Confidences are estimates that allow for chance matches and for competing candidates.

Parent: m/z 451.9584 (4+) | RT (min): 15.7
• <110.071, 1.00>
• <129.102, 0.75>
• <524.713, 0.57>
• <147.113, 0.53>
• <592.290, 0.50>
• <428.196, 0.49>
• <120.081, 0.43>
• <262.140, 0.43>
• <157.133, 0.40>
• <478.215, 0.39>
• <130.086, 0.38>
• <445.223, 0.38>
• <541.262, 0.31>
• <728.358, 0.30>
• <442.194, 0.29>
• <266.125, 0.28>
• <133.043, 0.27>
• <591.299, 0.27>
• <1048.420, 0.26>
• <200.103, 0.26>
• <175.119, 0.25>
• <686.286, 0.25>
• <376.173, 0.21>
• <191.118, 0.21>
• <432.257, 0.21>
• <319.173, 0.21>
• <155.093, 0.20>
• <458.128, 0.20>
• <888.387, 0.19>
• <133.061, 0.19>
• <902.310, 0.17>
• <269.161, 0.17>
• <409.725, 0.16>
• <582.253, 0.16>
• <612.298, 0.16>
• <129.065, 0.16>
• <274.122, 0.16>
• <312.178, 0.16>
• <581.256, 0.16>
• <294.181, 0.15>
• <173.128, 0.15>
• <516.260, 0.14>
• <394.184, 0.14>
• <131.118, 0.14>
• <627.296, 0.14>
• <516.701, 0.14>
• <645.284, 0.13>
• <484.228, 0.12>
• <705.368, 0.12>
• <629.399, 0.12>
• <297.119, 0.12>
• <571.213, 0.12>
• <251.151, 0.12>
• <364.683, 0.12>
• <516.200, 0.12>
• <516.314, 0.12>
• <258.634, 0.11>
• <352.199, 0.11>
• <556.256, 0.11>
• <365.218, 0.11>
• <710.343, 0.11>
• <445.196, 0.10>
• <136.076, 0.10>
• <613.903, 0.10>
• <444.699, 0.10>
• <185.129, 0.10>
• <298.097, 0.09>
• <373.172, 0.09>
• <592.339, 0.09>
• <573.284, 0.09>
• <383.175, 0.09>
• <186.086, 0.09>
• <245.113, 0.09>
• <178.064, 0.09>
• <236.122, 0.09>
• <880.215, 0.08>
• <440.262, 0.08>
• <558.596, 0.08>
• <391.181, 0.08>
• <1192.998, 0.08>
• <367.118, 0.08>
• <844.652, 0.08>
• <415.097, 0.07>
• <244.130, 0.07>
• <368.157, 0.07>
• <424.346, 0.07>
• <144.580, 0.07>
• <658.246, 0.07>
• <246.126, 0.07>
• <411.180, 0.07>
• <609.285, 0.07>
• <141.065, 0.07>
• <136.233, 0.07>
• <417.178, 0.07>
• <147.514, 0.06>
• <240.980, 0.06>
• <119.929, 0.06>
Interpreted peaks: H immonium 110.07, y(1)-H2O 129.10, y(8)(2+) 524.71, y(1) 147.11, b(4)-NH3 428.20, y(2) 262.14, y(4) 478.22, y(1)-NH3 130.09, b(4) 445.22, y(6) 728.36, C(cam) immonium 133.04, y(5) 591.30, y(8) 1048.42, internal AGA 200.10, internal C(cam)C(cam)H 458.13, y(7) 888.39, y(9)(2+) 581.26, b(5) 516.26, b(7)-NH3 627.30, y(8)-NH3(2+) 13C 516.70, y(11)(2+) 645.28, internal IC(cam)C(cam)H 571.21, y(6)(2+) 364.68, y(8)-NH3(2+) 516.20, b(5)(2+) 258.63, b(6)-NH3 556.26, y(6)-H2O 710.34, internal LSED 445.20, y(7)(2+) 444.70, y(3)-H2O 373.17, b(6) 573.28, y(2)-NH3 245.11, y(3) 391.18, y(2)-H2O 244.13, internal C(cam)HL 411.18
Interpretation: KMANAGAIC(cam)C(cam)HLSEDK
Conf.: 99%
Modified residues: carbamidomethylation on C9 and carbamidomethylation on C10
Elemental formula: C72H121N23O25S3
Error: -1.2 ppm
Cleavages seen: 12 of 15
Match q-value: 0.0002
Neutral mass: 1803.804 Da

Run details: Cleaved with trypsin. MS used: Q Exactive.